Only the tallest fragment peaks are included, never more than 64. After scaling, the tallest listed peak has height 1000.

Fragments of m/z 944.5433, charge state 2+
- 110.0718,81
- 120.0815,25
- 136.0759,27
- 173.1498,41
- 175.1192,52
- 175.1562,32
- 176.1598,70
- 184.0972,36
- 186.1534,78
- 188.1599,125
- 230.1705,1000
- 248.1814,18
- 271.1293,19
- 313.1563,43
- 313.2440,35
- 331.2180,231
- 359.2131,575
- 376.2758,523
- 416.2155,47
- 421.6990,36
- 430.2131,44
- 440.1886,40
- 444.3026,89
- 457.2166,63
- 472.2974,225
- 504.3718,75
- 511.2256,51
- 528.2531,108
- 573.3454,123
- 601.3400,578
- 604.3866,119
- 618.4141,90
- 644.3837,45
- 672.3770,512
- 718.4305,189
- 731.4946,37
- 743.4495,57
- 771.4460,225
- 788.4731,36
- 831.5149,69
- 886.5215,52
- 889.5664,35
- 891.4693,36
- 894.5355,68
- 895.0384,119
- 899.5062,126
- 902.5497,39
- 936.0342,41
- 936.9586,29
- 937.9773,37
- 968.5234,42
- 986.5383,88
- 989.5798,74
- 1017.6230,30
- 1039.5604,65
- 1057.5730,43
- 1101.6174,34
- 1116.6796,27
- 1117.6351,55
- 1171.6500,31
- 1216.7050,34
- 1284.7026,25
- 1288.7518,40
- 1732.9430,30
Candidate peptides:
- (tmt)-ELEAVQSAINK(succ)K(tmt) - probable
Mods: a TMT 6/10/11-plex tag on the N-terminus, succinylation on K11 and a TMT 6/10/11-plex tag on K12; Formula: C77[13C]8H144N18[15N]2O27; Calculated monoisotopic mass: 1887.0719 Da; Error: +0.1 ppm; Intensity explained: 73%; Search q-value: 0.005; Source protein: Titin (Ttn, A2ASS6); Location: 4537-4548; Organism: Mus musculus; Measured neutral mass: 1887.072 Da
Matched peaks:
230.1705 → tag ion
331.2180 → a1
359.2131 → b1
376.2758 → y1
444.3026 → a2
472.2974 → b2
573.3454 → a3
601.3400 → b3
604.3866 → y2
644.3837 → y9++
672.3770 → b4
718.4305 → y3
743.4495 → a5
771.4460 → b5
831.5149 → y4
899.5062 → b6
902.5497 → y5
936.0342 → p-NH3++
968.5234 → b7-H2O
986.5383 → b7
989.5798 → y6
1039.5604 → b8-H2O
1057.5730 → b8
1117.6351 → y7
1216.7050 → y8
1284.7026 → b10

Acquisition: Organism(s): Mus musculus. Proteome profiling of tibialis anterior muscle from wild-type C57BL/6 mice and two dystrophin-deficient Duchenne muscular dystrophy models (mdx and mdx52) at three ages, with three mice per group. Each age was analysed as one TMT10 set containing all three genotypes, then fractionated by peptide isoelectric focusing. Sample conditions: strain: C57BL/6 background; material: tibialis anterior muscle; health: mixed: healthy and Duchenne muscular dystrophy models; time: 80 weeks of age; multiplexed genotypes: wild type, mdx, mdx52 (3 mice each); fraction: IEF fraction 34. Proteolysis was carried out with trypsin. Instrument = Q Exactive; fragmentation = HCD.